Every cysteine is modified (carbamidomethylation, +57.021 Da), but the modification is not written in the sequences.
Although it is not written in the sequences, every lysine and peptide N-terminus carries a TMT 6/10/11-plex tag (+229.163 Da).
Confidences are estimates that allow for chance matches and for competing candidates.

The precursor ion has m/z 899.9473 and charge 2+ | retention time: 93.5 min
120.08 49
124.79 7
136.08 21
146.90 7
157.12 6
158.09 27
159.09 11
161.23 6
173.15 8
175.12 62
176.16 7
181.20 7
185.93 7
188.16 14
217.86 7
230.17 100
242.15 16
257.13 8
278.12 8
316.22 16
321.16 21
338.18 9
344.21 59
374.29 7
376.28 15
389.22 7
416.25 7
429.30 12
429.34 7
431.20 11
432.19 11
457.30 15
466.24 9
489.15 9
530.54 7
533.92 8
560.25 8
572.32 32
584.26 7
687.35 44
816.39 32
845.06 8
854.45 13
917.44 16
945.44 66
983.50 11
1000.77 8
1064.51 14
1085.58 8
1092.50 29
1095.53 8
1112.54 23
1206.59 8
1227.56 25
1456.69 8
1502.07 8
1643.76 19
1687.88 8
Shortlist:
1) NLDDEEFLQQYR | very strong
Modified residues: only the fixed ones; Theoretical neutral mass: 1797.8736 Da; Bond coverage: 10 of 11; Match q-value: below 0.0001; Taxon: Mus musculus; Precursor neutral mass: 1797.880 Da; Stretches of unproven order: L8-Q9
Peak assignments: 120.08 (imm. F); 136.08 (imm. Y); 158.09 (y1-NH3); 175.12 (y1); 230.17 (cleaved tag); 242.15 (internal LQ); 257.13 (internal QQ); 316.22 (a1); 321.16 (y2-NH3); 338.18 (y2); 344.21 (b1); 389.22 (internal FLQ); 429.30 (a2); 457.30 (b2); 466.24 (y3); 489.15 (internal DDEE); 572.32 (b3); 687.35 (b4); 816.39 (b5); 854.45 (y6); 917.44 (a6); 945.44 (b6); 983.50 (y7); 1064.51 (a7); 1092.50 (b7); 1112.54 (y8); 1227.56 (y9)

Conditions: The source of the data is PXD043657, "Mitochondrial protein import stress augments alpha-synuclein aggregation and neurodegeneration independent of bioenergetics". The sample was obtained from Mus musculus. Recorded for this sample: material: spinal cord, Triton X-100 insoluble fraction; extract: 0.5% Triton X-100 insoluble fraction. Proteolytic enzyme: trypsin. The mass spectrometer used for acquisition was Orbitrap Fusion Lumos.